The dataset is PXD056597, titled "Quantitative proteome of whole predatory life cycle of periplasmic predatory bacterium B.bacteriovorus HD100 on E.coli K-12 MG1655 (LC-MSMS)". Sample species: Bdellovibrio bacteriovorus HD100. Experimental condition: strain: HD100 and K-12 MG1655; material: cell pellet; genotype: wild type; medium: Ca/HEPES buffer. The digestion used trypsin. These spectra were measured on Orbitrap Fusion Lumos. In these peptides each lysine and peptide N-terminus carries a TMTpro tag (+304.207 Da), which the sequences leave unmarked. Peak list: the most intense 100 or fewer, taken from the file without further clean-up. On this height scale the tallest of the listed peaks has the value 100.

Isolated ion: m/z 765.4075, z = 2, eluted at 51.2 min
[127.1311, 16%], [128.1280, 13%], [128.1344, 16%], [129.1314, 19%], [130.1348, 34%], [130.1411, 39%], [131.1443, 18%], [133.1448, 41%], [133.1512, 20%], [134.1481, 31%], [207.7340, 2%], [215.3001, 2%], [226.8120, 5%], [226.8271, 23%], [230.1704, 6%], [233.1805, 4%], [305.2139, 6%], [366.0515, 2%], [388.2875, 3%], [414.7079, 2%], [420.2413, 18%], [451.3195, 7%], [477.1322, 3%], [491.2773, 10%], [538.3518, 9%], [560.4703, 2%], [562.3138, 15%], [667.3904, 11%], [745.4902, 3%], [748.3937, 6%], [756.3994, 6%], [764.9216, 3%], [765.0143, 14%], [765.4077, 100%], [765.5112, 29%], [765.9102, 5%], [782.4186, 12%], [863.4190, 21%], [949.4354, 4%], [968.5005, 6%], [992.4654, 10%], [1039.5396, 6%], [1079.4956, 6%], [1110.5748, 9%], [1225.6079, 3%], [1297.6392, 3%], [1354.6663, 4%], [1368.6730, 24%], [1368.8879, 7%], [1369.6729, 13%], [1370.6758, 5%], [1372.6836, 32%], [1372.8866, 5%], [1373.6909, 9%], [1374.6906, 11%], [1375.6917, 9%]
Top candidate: DAAWDESK [0.99]
Monoisotopic mass: 1528.8019 Da; Error: -0.9 ppm; Explained intensity: 69%; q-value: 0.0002; From protein: L-glutamate gamma-semialdehyde dehydrogenase (putA, Q6MNK1); Precursor neutral mass: 1528.800 Da; Residues the ladder does not order: none
Assigned peaks: tag reporter (127.1311), tag reporter (128.1280), tag reporter (128.1344), tag reporter (129.1314), tag reporter (130.1348), tag reporter (130.1411), tag reporter (131.1443), tag reporter (133.1448), tag reporter (133.1512), tag reporter (134.1481), whole tag (305.2139), b1 (420.2413), y1 (451.3195), b2 (491.2773), y2 (538.3518), b3 (562.3138), y3 (667.3904), b4 (748.3937), precursor-18^2 (756.3994), precursor^2 (765.4077), precursor^2 M+1 (765.9102), y4 (782.4186), b5 (863.4190), y5 (968.5005), b6 (992.4654), y6 (1039.5396), b7 (1079.4956), y7 (1110.5748)